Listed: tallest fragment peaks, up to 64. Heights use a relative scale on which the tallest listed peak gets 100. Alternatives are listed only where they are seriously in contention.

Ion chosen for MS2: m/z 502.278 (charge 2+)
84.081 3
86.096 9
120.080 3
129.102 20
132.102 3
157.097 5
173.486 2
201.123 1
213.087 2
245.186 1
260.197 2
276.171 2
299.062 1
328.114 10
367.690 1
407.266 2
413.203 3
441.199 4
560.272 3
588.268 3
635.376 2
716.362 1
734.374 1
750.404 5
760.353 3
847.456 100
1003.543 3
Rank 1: GVPDDIFKL, probability 99%
PTMs: none | Molecular formula: C47H74N10O14 | Theoretical neutral mass: 1002.5386 Da | Bonds covered: 6 of 8 | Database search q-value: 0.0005 | From protein: Protein flightless-1 homolog (FLII, Q13045) | Position in protein: 95-103 | Protein's organism: Homo sapiens | Order not fixed by the main ion series: G1-V2, D5-I6
Fragment assignments:
132.10,y1+
260.20,y2+
407.27,y3+
635.38,y5+
750.40,y6+
847.46,y7+
157.10,b2+
129.10,a2+
1003.54,parent+
213.09,internal PD
276.17,internal FK
328.11,internal PDD
441.20,internal PDDI
588.27,internal PDDIF
716.36,internal PDDIFK
84.08,Imm-K-NH3
86.10,Imm-L/I
120.08,Imm-F

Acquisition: This one is from Homo sapiens. Sample details: run type: fraction series; strain: SK-N-MC expressing HLA-A*02:01; material: cells; health: Ewing sarcoma; treatment: untreated; extract: HLA class I peptides (bb7.2 immunoprecipitation); fraction: 1. Keep in mind that nobody digested this sample with a protease before measuring it. MS used: Orbitrap Fusion.